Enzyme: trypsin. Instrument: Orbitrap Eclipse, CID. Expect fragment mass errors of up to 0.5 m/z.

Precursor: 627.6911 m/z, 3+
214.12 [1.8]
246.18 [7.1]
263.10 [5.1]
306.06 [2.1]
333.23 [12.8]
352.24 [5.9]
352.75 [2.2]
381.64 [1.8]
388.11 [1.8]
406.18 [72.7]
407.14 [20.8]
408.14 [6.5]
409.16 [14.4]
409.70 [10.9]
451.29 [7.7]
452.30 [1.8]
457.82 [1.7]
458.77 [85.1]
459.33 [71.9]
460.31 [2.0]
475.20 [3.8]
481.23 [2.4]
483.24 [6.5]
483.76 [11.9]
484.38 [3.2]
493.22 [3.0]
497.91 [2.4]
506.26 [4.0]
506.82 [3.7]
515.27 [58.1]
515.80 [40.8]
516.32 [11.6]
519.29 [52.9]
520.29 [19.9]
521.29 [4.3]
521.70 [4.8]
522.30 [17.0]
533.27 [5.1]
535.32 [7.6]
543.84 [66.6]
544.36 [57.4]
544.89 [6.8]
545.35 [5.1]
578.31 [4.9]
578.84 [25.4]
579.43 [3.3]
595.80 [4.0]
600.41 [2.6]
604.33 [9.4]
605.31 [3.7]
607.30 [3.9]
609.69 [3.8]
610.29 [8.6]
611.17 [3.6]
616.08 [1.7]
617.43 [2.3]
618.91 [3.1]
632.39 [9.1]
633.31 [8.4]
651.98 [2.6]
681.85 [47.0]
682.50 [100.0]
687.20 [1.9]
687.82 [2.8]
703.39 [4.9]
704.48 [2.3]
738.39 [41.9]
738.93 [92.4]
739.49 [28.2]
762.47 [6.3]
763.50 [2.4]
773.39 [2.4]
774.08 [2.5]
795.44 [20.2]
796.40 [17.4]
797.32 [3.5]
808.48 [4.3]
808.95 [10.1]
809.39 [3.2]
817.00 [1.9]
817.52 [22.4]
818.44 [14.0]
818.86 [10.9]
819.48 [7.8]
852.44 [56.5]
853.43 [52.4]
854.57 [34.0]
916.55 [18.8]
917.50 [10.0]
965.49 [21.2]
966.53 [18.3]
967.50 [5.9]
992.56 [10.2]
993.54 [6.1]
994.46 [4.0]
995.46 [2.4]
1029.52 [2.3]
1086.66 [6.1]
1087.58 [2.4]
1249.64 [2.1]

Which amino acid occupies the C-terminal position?
R (arginine).

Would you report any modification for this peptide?
Yes, specifically a TMTpro tag on the N-terminus and carbamidomethylation on C12.

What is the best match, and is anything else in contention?
[TMTpro]-ALDVNVLGYLLC[Carbamidomethyl]AR
Confidence in the match: firm
Alternative assignments: none

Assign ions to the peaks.
246.18 y2, 406.18 y3, 407.14 y3 iso1, 458.77 b6²⁺, 483.76 y8²⁺, 515.27 b7²⁺, 519.29 y4, 520.29 y4 iso1, 543.84 b8²⁺, 604.33 b3, 605.31 b3 iso1, 632.39 y5, 681.85 b10²⁺, 703.39 b4, 704.48 b4 iso1, 738.93 b11²⁺, 795.44 y6, 817.52 b5, 818.86 b12²⁺, 852.44 y7, 916.55 b6, 917.50 b6 iso1, 965.49 y8, 1086.66 b8, 1087.58 b8 iso1, 1249.64 b9

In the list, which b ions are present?
b3, b4, b5, b6, b7, b8, b9, b10, b11 and b12.